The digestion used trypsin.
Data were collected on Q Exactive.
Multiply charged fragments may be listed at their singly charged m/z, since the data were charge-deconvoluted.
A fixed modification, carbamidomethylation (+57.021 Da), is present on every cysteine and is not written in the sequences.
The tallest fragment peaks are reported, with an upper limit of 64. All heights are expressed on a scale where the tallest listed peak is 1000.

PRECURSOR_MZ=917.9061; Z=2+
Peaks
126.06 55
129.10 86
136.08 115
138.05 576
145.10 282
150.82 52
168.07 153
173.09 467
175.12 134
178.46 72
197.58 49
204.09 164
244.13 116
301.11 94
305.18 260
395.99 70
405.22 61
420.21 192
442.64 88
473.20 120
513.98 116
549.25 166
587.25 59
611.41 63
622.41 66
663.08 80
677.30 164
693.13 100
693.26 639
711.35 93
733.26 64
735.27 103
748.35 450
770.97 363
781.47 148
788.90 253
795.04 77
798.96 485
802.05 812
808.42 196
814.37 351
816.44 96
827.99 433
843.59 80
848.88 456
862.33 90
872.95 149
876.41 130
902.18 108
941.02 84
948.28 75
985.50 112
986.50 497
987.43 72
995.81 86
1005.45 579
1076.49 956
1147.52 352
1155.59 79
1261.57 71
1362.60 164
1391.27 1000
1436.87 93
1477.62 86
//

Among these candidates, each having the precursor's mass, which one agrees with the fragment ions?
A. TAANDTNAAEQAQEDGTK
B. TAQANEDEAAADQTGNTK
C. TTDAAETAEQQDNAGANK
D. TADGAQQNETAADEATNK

A
Matches among the b and y ions: 15 for A, 1 for B, 0 for C and 3 for D.

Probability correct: 99%
What each peak is: y1-H2O 129.10, a2 145.10, b2 173.09, b3 244.13, int(AND) 301.11, y3 305.18, y4 420.21, b5 473.20, y5 549.25, y6 677.30, y7 748.35, y8 876.41, y9-H2O 987.43, y9 1005.45, y10 1076.49, y11 1147.52, y12 1261.57, y13 1362.60, y14 1477.62